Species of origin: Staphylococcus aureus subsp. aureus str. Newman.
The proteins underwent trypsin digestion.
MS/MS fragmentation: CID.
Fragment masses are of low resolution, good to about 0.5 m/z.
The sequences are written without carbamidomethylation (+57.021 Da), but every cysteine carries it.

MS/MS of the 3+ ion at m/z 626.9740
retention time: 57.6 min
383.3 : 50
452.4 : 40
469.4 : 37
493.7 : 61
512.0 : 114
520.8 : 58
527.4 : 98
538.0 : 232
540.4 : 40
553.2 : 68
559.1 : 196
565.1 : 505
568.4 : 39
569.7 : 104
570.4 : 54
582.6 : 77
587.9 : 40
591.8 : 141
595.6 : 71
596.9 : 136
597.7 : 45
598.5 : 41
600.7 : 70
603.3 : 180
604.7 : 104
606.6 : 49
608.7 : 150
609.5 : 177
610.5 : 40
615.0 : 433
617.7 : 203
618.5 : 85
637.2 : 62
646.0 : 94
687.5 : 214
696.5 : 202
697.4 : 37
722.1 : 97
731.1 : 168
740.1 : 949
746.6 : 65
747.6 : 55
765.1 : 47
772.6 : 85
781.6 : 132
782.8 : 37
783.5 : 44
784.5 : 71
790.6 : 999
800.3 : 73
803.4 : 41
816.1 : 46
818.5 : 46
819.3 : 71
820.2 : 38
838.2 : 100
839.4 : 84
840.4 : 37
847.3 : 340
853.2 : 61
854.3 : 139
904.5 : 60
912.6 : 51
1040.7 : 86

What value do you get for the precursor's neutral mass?
First m/z − 1.00728, then × 3: 1877.900 Da.

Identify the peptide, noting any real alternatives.
ADLTSTTDHHIFEVHR
Confidence: 99%

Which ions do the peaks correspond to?
383.3,b4-H2O+
527.4,y13+++
538.0,y8++
565.1,y14+++
596.9,b11++
646.0,y10++
687.5,y5+
696.5,y11++
740.1,y12++
781.6,y13-H2O++
784.5,b14++
790.6,y13++
847.3,y14++
904.5,y15++

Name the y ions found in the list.
y5, y8, y10, y11, y12, y13, y14 and y15.

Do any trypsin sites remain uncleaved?
There are none.

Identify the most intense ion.
For m/z 790.6, the assignment is y13++: the last 13 residues (TSTTDHHIFEVHR), charge 2+.

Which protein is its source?
Capsular polysaccharide synthesis enzyme CapF (capF, A0A0H3KDF0), residues 18 to 33.